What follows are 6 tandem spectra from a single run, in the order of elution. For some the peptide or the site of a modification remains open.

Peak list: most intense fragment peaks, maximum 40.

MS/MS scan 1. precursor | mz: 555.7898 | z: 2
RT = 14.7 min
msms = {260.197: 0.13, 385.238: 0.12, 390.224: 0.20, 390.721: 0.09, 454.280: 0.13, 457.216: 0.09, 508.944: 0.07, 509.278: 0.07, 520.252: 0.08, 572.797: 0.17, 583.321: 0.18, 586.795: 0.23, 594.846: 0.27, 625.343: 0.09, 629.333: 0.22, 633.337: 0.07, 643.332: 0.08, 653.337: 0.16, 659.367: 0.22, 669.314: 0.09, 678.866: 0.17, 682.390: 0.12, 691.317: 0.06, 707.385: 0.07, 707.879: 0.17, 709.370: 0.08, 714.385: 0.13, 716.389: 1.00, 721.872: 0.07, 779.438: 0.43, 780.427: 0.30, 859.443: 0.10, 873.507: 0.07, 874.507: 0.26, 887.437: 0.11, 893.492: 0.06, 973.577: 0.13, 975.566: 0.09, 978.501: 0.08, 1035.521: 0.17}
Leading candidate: unidentified
A peptide near this m/z would explain some peaks: SFNEGRPVPVEGHLK (3+, m/z 555.96): 260.197 is y2 | 454.280 is y4 | 583.321 is y5 | 682.390 is y6 | 691.317 is b6 | 779.438 is y7 | 887.437 is b8 | 975.566 is y9

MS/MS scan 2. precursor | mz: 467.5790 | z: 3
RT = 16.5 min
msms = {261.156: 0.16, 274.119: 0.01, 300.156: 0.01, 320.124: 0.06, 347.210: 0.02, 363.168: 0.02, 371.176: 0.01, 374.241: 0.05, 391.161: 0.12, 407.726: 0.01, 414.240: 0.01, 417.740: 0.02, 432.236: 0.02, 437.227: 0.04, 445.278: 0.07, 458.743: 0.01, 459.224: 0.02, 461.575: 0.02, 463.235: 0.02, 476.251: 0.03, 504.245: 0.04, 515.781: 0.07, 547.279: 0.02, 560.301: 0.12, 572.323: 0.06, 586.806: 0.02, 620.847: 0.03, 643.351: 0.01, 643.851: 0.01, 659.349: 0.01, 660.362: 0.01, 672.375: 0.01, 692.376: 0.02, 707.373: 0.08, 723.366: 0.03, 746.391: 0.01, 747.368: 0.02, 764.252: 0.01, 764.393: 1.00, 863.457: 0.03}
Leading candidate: C(cam)PIVFRGPGGAGGR (60%); alternatively other (40%)
Explained peaks: 515.781 is y11(2+) | 572.323 is y12(2+) | 620.847 is y13(2+) | 461.575 is prec-18(3+) | 371.176 is b3
Probably co-isolated: AVGFDAINK (2+, m/z 467.75): 261.156 is y2 | 374.241 is y3 | 445.278 is y4 | 560.301 is y5 | 707.373 is y6 | 764.393 is y7 | 863.457 is y8

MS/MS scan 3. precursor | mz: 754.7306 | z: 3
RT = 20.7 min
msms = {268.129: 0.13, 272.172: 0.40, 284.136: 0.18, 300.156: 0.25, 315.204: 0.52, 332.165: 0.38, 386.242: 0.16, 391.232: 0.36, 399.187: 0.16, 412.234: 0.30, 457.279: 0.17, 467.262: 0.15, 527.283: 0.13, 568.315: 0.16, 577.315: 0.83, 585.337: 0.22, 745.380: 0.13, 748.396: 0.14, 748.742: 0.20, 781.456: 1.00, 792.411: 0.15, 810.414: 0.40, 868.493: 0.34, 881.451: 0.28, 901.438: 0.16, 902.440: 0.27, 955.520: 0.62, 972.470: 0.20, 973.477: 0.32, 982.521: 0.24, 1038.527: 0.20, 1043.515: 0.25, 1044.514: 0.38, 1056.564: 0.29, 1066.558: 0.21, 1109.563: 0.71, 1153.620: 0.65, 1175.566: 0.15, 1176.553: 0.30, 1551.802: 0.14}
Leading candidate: unidentified
A peptide near this m/z would explain some peaks: SMLMAADSNAIEPR (2+, m/z 753.36): 272.172 is y2 | 332.165 is b3 | 585.337 is y5 | 901.438 is y8 | 972.470 is y9 | 1043.515 is y10

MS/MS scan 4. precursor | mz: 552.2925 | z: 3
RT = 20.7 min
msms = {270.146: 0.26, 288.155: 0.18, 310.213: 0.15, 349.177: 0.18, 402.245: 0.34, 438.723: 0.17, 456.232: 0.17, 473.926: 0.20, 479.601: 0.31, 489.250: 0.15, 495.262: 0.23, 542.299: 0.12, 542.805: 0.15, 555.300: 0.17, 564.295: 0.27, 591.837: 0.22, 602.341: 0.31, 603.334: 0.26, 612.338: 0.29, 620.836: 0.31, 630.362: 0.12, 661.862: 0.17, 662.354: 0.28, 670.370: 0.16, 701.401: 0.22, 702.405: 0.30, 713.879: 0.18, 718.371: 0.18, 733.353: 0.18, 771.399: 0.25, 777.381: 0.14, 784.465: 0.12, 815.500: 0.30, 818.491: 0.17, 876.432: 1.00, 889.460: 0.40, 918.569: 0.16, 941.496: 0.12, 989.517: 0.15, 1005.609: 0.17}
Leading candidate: unknown

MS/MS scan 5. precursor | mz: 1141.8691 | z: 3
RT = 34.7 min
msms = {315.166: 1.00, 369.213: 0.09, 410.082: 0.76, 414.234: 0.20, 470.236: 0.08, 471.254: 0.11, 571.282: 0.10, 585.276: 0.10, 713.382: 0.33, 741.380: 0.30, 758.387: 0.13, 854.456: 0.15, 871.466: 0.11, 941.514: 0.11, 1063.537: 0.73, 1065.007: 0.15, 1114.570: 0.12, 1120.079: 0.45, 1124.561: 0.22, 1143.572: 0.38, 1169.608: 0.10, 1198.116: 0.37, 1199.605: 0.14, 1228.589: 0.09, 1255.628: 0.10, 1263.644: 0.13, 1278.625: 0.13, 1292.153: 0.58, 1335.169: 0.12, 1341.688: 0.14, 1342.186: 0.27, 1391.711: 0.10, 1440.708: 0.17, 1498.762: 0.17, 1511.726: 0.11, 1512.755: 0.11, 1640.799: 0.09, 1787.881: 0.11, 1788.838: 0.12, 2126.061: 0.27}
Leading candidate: unidentified

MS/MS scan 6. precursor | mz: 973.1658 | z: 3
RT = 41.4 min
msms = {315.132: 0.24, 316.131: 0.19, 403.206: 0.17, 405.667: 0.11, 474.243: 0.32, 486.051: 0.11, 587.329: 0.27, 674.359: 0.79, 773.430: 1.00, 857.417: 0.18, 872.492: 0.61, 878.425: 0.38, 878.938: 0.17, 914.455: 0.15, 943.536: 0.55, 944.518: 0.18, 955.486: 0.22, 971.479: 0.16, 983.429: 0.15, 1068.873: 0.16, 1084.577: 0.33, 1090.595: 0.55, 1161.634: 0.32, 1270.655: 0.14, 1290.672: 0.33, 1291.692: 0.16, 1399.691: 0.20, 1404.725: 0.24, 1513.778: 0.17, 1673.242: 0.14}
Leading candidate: unidentified

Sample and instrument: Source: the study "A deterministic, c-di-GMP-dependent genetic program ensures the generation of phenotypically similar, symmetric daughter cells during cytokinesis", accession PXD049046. Origin (species): Myxococcus xanthus. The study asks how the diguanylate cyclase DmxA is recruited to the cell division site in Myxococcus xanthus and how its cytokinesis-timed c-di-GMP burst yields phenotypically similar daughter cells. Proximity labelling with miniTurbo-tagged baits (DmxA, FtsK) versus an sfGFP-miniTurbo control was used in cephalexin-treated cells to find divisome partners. Proteins were digested with trypsin. Instrument: Orbitrap Exploris 480, HCD.